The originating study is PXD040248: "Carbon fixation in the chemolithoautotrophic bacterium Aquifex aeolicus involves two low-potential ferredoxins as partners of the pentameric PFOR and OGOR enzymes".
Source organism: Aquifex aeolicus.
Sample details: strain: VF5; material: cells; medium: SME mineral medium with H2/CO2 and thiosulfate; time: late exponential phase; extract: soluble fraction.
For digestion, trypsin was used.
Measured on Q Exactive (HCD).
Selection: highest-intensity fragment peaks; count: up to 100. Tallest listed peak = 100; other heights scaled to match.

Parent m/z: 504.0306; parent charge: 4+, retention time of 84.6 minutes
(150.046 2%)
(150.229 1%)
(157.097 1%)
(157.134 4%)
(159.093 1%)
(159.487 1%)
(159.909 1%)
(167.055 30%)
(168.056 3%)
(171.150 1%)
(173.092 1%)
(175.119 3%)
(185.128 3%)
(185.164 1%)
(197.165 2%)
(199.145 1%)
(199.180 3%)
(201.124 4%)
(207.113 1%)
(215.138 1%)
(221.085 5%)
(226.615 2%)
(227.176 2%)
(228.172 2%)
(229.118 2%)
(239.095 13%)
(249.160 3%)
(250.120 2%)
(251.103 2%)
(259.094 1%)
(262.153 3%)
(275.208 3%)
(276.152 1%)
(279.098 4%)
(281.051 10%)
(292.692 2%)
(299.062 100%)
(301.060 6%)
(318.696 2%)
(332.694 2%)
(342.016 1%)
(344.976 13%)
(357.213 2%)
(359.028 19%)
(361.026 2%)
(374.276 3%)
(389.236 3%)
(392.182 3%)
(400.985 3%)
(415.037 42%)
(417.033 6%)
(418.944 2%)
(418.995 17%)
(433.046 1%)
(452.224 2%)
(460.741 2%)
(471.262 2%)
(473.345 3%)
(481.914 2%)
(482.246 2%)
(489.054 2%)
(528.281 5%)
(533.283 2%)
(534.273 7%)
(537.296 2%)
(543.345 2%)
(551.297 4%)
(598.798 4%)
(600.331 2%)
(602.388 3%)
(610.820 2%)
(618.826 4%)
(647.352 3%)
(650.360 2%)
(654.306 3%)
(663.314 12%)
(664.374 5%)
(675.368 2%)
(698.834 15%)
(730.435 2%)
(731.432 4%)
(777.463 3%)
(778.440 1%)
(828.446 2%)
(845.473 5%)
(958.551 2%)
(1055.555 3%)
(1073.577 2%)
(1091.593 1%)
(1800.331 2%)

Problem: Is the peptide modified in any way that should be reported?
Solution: Nope.

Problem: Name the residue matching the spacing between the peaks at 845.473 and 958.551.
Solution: A gap of 113.078 fits leucine or isoleucine (L/I), residue mass 113.084.

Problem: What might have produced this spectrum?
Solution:
1. KGHEVLLYDINEEVVKK, probability 99%

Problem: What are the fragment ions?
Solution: b4++ 226.615 | y2+ 275.208 | b5++ 276.152 | y5-H2O++ 292.692 | b6++ 332.694 | y6-H2O++ 357.213 | y3+ 374.276 | b7++ 389.236 | b4+ 452.224 | y8-NH3++ 471.262 | y4+ 473.345 | b9++ 528.281 | b5-H2O+ 533.283 | b5-NH3+ 534.273 | y9++ 537.296 | b5+ 551.297 | y5+ 602.388 | y10++ 618.826 | b6-NH3+ 647.352 | b6+ 664.374 | y11++ 675.368 | y6+ 731.432 | b7+ 777.463 | y7-NH3+ 828.446 | y7+ 845.473 | y8+ 958.551 | b9+ 1055.555 | y9+ 1073.577

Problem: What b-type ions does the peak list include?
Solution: b4, b5, b6, b7 and b9.

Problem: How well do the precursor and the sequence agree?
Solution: The theoretical m/z is 504.0308, which gives an error of -0.5 ppm.